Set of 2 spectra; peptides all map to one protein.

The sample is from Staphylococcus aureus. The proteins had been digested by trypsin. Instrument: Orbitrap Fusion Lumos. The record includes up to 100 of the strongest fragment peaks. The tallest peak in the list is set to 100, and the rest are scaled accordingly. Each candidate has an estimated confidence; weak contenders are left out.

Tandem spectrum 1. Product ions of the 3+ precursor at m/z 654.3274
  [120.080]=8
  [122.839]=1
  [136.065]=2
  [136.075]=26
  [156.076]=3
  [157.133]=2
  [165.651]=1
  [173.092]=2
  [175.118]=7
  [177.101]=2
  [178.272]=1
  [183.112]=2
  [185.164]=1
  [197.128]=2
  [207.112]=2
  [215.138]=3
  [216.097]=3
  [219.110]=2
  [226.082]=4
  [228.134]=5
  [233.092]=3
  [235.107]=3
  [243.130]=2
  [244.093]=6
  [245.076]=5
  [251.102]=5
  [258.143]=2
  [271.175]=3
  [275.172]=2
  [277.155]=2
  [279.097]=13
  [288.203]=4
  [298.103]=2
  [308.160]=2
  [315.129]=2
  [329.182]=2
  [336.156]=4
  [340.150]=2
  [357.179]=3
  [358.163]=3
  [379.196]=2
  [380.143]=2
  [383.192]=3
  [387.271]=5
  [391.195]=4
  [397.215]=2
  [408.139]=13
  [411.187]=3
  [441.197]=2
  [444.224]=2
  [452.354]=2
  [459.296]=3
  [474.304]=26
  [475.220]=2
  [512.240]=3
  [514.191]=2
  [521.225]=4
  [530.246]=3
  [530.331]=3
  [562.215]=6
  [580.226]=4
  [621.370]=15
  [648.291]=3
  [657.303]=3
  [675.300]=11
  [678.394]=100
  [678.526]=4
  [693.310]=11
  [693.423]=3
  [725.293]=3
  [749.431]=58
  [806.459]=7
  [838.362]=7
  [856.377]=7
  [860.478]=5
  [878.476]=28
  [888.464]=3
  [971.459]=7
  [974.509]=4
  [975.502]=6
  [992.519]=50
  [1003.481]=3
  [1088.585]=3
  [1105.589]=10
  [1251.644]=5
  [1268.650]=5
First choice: YDEITAYLNEAGFSVIR
Assignment confidence: 99%
Other candidates: none in contention
Interpreted peaks: 120.080: immonium F | 136.075: immonium Y | 173.092: internal TA | 175.118: y1 | 197.128: internal IT-H2O | 207.112: internal AY-CO | 215.138: internal IT | 216.097: internal NE-CO | 226.082: internal NE-H2O | 228.134: internal LN | 235.107: internal AY | 244.093: internal NE | 245.076: internal DE | 251.102: a2 | 271.175: y2-NH3 | 277.155: internal YL | 279.097: b2 | 288.203: y2 | 315.129: internal NEA | 336.156: internal TAY | 340.150: internal DEI-H2O | 357.179: internal LNE | 358.163: internal DEI | 380.143: a3 | 387.271: y3 | 391.195: internal YLN | 408.139: b3 | 474.304: y4 | 521.225: b4 | 621.370: y5 | 675.300: b6-H2O | 678.394: y6 | 693.310: b6 | 749.431: y7 | 838.362: b7-H2O | 856.377: b7 | 878.476: y8 | 974.509: y9-H2O | 975.502: y9-NH3 | 992.519: y9 | 1088.585: y10-NH3 | 1105.589: y10 | 1251.644: y11-NH3 | 1268.650: y11

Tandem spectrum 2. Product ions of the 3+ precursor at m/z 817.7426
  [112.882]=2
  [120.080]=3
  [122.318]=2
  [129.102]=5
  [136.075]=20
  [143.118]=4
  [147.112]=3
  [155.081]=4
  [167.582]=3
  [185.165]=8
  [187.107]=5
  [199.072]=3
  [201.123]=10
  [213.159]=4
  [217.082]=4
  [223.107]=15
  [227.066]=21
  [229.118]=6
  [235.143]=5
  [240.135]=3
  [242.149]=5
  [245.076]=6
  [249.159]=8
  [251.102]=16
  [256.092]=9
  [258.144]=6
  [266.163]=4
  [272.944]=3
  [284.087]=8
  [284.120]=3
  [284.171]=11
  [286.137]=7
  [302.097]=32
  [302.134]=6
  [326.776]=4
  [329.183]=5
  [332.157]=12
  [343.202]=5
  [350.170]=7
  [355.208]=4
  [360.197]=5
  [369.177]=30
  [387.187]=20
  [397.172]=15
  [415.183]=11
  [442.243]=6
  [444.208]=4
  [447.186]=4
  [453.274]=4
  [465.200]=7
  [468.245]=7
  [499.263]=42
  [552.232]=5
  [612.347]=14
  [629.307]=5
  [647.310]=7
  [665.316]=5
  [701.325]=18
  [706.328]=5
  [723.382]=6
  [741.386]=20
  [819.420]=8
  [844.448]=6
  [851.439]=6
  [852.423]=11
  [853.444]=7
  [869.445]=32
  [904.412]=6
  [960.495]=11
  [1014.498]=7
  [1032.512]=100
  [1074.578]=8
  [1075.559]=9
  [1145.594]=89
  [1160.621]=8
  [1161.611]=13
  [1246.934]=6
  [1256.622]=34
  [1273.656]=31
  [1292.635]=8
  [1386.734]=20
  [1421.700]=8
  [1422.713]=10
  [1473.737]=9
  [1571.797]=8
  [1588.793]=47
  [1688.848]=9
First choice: EDGLVSYVDSLQLYQEIGSAHK
Assignment confidence: 99%
Other candidates: none in contention
Interpreted peaks: 129.102: y1-H2O | 136.075: immonium Y | 147.112: y1 | 185.165: internal LV-CO | 187.107: internal VS | 201.123: internal SL | 213.159: internal LV | 217.082: a2 | 223.107: internal SY-CO | 227.066: b2-H2O | 240.135: internal IGS-H2O | 242.149: internal LQ | 245.076: b2 | 251.102: internal SY | 258.144: internal IGS | 266.163: y2-H2O | 284.087: b3-H2O | 284.171: y2 | 286.137: internal DGL | 302.097: b3 | 302.134: internal VDS | 329.183: internal SLQ | 332.157: internal VSY-H2O | 350.170: internal VSY | 355.208: y3 | 387.187: a4 | 397.172: b4-H2O | 415.183: b4 | 442.243: y4 | 444.208: internal DSLQ | 465.200: internal SYVD | 499.263: y5 | 612.347: y6 | 723.382: y7-H2O | 741.386: y7 | 851.439: y8-H2O | 852.423: y8-NH3 | 869.445: y8 | 1014.498: y9-H2O | 1032.512: y9 | 1075.559: y19++ | 1145.594: y10 | 1256.622: y11-NH3 | 1273.656: y11 | 1386.734: y12 | 1588.793: y14

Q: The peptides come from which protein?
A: Alpha/beta fold hydrolase (GO814_02980, U5NYY0).

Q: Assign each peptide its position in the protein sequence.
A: YDEITAYLNEAGFSVIR (42-58), EDGLVSYVDSLQLYQEIGSAHK (213-234).

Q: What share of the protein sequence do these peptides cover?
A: Covered residues: 39/271 (14%).